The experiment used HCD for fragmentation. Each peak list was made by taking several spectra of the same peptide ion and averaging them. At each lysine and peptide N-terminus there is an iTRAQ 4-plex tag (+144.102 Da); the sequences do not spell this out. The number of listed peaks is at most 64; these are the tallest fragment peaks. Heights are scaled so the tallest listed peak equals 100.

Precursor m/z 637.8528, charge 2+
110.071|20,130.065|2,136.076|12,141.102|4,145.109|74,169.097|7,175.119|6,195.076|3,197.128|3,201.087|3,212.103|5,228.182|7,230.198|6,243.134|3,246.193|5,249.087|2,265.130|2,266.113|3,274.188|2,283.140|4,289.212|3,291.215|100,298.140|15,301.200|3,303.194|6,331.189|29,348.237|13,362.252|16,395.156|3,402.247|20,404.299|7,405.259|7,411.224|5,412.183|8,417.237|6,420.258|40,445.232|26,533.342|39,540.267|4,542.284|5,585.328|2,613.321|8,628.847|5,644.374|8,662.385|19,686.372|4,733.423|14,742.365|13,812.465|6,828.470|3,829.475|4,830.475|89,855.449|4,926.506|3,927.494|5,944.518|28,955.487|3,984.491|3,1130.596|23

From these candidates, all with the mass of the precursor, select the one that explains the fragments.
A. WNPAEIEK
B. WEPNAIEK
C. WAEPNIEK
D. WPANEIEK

The answer is A. b and y ions matched in the spectrum: 14 for A, 8 for B, 8 for C and 10 for D.

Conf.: 99%
Fragment matches:
internal PA-CO: 141.102
intact tag: 145.109
internal PA: 169.097
internal AE: 201.087
internal NP: 212.103
internal EI: 243.134
y1-NH3: 274.188
internal NPA: 283.140
y1: 291.215
internal PAE: 298.140
a1: 303.194
b1: 331.189
y2-H2O: 402.247
internal PAEI: 411.224
internal NPAE: 412.183
a2: 417.237
y2: 420.258
b2: 445.232
y3: 533.342
internal PAEIE: 540.267
b3: 542.284
a4: 585.328
b4: 613.321
prec-H2O^2: 628.847
y4-H2O: 644.374
y4: 662.385
y5: 733.423
b5: 742.365
y6-H2O: 812.465
y6: 830.475
b6: 855.449
y7-H2O: 926.506
y7-NH3: 927.494
y7: 944.518
b7: 984.491